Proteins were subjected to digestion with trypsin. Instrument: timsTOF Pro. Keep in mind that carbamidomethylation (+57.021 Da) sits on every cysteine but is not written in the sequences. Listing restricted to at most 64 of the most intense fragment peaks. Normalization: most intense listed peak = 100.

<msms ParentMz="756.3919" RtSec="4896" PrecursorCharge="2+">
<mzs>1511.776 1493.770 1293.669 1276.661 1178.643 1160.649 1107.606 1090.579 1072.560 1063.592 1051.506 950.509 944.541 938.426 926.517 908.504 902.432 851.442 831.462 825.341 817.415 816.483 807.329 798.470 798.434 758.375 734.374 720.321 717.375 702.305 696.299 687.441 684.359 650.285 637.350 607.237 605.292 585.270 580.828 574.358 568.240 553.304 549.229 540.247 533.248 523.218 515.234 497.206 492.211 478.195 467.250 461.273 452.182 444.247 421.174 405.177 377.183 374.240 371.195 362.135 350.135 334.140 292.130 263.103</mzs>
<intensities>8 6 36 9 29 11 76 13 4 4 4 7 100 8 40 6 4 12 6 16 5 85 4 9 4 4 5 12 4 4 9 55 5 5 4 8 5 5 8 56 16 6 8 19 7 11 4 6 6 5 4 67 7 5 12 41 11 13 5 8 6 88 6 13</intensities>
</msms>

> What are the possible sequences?
AYDAFQELLSNLK
Est. probability: 0.99

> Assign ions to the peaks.
334.140,int DAF
350.135,b3
371.195,int QEL
374.240,y3
405.177,int FQE
421.174,b4
444.247,y4-NH3
461.273,y4
497.206,int YDAF
540.247,a5
568.240,b5
574.358,y5
687.441,y6
696.299,b6
798.470,y7-H2O
807.329,b7-H2O
816.483,y7
825.341,b7
938.426,b8
944.541,y8
1051.506,b9
1511.776,p